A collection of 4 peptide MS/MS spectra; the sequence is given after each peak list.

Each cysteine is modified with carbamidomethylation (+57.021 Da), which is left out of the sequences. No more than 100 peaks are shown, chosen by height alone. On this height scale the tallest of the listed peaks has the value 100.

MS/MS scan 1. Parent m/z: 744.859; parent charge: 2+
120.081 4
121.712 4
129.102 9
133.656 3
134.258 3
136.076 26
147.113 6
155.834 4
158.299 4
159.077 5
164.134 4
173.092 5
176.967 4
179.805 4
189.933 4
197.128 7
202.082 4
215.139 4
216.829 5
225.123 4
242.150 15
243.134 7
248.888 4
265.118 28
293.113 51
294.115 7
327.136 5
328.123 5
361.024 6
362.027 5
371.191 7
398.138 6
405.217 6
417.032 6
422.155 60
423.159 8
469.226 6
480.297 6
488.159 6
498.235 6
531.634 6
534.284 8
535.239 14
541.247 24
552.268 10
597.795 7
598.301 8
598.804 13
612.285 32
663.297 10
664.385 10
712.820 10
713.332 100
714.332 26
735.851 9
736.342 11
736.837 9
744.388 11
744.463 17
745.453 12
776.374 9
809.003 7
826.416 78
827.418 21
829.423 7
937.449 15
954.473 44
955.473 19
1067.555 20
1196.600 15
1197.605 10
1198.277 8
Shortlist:
1. YEELQITAGRHGD (0.99)
Backbone bonds with an ion: 8 of 12
Assignments: y3 = 328.123, y5 = 541.247, y6 = 612.285, y7 = 713.332, y8 = 826.416, y9 = 954.473, y10 = 1067.555, y10^2 = 534.284, y11 = 1196.600, y11^2 = 598.804, b2 = 293.113, b3 = 422.155, b4 = 535.239, b5 = 663.297, b6 = 776.374, y9-NH3 = 937.449, y9-NH3^2 = 469.226, a2 = 265.118, prec-H2O^2 = 735.851, prec-NH3^2 = 736.342, int. TA = 173.092, int. IT-H2O = 197.128, int. IT = 215.139, int. EL-H2O = 225.123, int. LQ = 242.150, int. EL = 243.134, int. ELQ = 371.191, imm Y = 136.076, b2 M+1 = 294.115, b3 M+1 = 423.159, y7 M+1 = 714.332, prec-NH3^2 M+1 = 736.837, y8 M+1 = 827.418, y9 M+1 = 955.473, y11 M+1 = 1197.605

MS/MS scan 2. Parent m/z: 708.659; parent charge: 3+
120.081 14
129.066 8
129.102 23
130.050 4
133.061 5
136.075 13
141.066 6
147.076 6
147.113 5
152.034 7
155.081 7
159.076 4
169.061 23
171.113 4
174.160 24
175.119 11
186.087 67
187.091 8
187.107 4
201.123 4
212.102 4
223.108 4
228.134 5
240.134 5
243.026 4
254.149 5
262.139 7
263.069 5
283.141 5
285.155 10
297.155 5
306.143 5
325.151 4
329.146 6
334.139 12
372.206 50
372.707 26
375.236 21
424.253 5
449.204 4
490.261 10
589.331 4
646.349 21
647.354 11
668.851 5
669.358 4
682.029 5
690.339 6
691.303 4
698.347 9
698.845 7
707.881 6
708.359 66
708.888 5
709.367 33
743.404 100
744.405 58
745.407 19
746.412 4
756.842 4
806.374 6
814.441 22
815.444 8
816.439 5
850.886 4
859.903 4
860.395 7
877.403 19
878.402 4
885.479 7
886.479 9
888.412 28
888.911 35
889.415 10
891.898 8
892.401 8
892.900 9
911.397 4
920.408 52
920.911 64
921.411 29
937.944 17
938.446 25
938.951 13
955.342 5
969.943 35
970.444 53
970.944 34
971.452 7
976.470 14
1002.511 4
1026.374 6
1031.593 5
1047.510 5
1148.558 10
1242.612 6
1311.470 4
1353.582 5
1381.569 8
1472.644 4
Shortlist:
1. GQVGGDVNVEM[Oxidation]DAAPGVDLSR and a sodium ion in place of a proton (+21.982 Da), position not fixed by the fragments (0.90)
From protein: Keratin, type I cytoskeletal 14 (KRT14, P02533)
Assignments: y1 = 175.119, y3 = 375.236, y4 = 490.261, y5 = 589.331, y6 = 646.349, y7 = 743.404, y7^2 = 372.206, y8 = 814.441, y9 = 885.479, y17^2 = 891.898, y18^2 = 920.408, y19^2 = 969.943, b2 = 186.087, b3 = 285.155, b14 = 1381.569, y17-CH4SO^2 = 859.903, y18-CH4SO^2 = 888.412, y18-H2O^2 = 911.397, y19-CH4SO^2 = 937.944, b2-NH3 = 169.061, b4-NH3 = 325.151, int. PG = 155.081, int. LS = 201.123, int. QV = 228.134, int. AAP = 240.134, int. PGV = 254.149, int. AAPG = 297.155, int. DVN = 329.146, b2 M+1 = 187.091, y7^2 M+1 = 372.707, y6 M+1 = 647.354, y7 M+1 = 744.405, y7 M+2 = 745.407, y7 M+3 = 746.412, y8 M+1 = 815.444, y18-CH4SO^2 M+1 = 888.911, y18-CH4SO^2 M+2 = 889.415, y17^2 M+1 = 892.401, y17^2 M+2 = 892.900, y18^2 M+1 = 920.911, y18^2 M+2 = 921.411, y19-CH4SO^2 M+1 = 938.446, y19-CH4SO^2 M+2 = 938.951, y19^2 M+1 = 970.444, y19^2 M+2 = 970.944, y19^2 M+3 = 971.452

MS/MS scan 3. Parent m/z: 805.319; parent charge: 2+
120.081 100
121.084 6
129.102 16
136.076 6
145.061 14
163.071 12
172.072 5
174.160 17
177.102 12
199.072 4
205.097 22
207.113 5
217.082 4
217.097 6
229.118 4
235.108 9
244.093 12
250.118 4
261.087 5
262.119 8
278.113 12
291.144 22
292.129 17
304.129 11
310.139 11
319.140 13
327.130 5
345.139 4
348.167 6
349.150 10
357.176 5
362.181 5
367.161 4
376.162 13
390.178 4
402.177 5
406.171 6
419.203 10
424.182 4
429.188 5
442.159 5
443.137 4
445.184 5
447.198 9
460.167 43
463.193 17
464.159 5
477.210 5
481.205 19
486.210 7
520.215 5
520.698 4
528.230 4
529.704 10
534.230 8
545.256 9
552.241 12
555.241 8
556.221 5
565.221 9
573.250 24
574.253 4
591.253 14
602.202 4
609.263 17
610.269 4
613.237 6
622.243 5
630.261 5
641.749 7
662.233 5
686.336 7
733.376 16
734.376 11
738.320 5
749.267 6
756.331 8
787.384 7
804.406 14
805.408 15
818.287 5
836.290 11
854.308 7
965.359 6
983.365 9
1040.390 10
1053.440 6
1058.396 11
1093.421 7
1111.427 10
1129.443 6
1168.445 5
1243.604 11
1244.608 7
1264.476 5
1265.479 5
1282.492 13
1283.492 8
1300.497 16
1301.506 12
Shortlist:
1. FSSCGGGGGSFGAGGGFGS (0.99)
Backbone bonds with an ion: 9 of 18; From protein: Keratin, type II cytoskeletal 1 (KRT1, P04264)
Assignments: y2 = 163.071, y3 = 310.139, y4 = 367.161, y5 = 424.182, y6 = 481.205, y7 = 552.241, y8 = 609.263, y9 = 756.331, b2 = 235.108, b10 = 854.308, b12 = 1058.396, b13 = 1129.443, b16 = 1300.497, y2-H2O = 145.061, y3-H2O = 292.129, y4-H2O = 349.150, y5-H2O = 406.171, y6-H2O = 463.193, y7-H2O = 534.230, y8-H2O = 591.253, y9-H2O = 738.320, y14-H2O = 1053.440, b2-H2O = 217.097, b3-H2O = 304.129, b4-H2O = 464.159, b9-H2O = 749.267, b10-H2O = 836.290, b11-H2O = 983.365, b12-H2O = 1040.390, b13-H2O = 1111.427, b14-H2O = 1168.445, b16-H2O = 1282.492, a2 = 207.113, int. GGG = 172.072, int. FG-CO = 177.102, int. FG = 205.097, int. GGF = 262.119, int. GGGF = 319.140, imm F = 120.081, imm F M+1 = 121.084, y8 M+1 = 610.269, b16-H2O M+1 = 1283.492, b16 M+1 = 1301.506

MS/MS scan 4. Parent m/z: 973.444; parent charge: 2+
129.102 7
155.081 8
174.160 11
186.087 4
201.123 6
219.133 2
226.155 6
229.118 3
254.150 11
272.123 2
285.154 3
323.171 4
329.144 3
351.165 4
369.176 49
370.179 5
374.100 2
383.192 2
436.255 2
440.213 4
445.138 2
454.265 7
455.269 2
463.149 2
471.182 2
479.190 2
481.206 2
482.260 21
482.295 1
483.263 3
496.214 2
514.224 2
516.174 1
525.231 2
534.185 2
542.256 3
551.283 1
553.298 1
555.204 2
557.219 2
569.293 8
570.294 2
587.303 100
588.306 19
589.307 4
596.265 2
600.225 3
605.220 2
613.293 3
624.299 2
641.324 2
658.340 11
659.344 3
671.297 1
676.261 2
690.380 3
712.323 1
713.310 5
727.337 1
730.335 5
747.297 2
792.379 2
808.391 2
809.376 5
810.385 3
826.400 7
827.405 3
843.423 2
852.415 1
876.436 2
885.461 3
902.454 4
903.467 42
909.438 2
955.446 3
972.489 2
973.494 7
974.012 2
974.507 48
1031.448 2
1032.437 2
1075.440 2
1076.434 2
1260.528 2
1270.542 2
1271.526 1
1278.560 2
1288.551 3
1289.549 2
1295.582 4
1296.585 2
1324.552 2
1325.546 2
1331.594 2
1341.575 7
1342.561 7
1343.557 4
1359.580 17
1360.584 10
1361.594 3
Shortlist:
1. GQVGGDVNVEM[Oxidation]DAAPGVDLS (0.99)
Backbone bonds with an ion: 10 of 19; From protein: Keratin, type I cytoskeletal 14 (KRT14, P02533)
Assignments: y2 = 219.133, y6 = 587.303, y7 = 658.340, b2 = 186.087, b3 = 285.154, b6 = 514.224, b7 = 613.293, b8 = 727.337, b9 = 826.400, b10 = 955.446, b13 = 1288.551, b14 = 1359.580, y2-H2O = 201.123, y6-H2O = 569.293, b6-H2O = 496.214, b7-NH3 = 596.265, b9-H2O = 808.391, b9-NH3 = 809.376, b13-H2O = 1270.542, b13-NH3 = 1271.526, b14-CH4SO = 1295.582, b14-H2O = 1341.575, b14-NH3 = 1342.561, a14 = 1331.594, int. PG = 155.081, int. VE = 229.118, int. PGV = 254.150, int. GDV = 272.123, int. DVN = 329.144, int. PGVD = 369.176, int. EM[Oxidation]DA = 463.149, int. PGVDL = 482.260, int. PGVD M+1 = 370.179, int. PGVDL M+1 = 483.263, y6-H2O M+1 = 570.294, y6 M+1 = 588.306, y6 M+2 = 589.307, y7 M+1 = 659.344, b9-NH3 M+1 = 810.385, b9 M+1 = 827.405, b13 M+1 = 1289.549, b14-CH4SO M+1 = 1296.585, b14-NH3 M+1 = 1343.557, b14 M+1 = 1360.584, b14 M+2 = 1361.594

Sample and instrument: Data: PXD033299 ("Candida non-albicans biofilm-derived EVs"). Organism: Lodderomyces parapsilosis CDC317. Sample details: strain: CDC 317 (ATCC MYA-4646); material: biofilm-derived extracellular vesicles; medium: RPMI 1640; time: 48 h biofilm; setting: biofilm in roller bottles, 37 °C. The protease here was trypsin. Analysis was carried out on Q Exactive.